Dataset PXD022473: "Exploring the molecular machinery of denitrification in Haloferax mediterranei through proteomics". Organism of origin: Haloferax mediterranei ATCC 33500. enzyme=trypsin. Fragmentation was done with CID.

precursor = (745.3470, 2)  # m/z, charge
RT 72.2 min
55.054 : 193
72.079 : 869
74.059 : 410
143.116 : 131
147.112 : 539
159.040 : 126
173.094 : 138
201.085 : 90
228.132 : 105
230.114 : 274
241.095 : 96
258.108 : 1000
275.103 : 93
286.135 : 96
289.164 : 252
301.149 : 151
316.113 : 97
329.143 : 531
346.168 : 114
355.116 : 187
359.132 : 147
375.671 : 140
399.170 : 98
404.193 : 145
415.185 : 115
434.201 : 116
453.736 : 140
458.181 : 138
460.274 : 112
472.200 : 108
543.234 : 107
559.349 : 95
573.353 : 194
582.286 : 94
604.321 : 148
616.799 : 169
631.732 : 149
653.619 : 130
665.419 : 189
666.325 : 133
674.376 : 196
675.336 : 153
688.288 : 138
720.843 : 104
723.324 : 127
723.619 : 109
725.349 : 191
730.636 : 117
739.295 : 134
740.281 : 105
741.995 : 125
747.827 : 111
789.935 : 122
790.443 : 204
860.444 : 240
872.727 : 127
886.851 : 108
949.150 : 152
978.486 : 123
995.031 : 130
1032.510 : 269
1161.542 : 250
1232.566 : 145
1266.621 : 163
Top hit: (+43.01)-DVAEDGWDVDVVK
Match probability: 0.90
PTMs: carbamylation on the N-terminus | Calculated monoisotopic mass: 1488.6733 Da | Mass error: +4.2 ppm | Explained intensity: 47% | Taxon: Haloferax mediterranei | Neutral mass: 1488.679 Da | Order taken from the database: D5-G6, D10-V12
Explained peaks:
mz,ion
147.112,y1
460.274,y4
559.349,y5
674.376,y6
860.444,y7
1032.510,y9
1161.542,y10
1232.566,y11
616.799,y11^2+
666.325,y12^2+
159.040,b1
258.108,b2
329.143,b3
458.181,b4
230.114,a2
301.149,a3
201.085,int. AE
316.113,int. AED
359.132,int. DGW
72.079,V immonium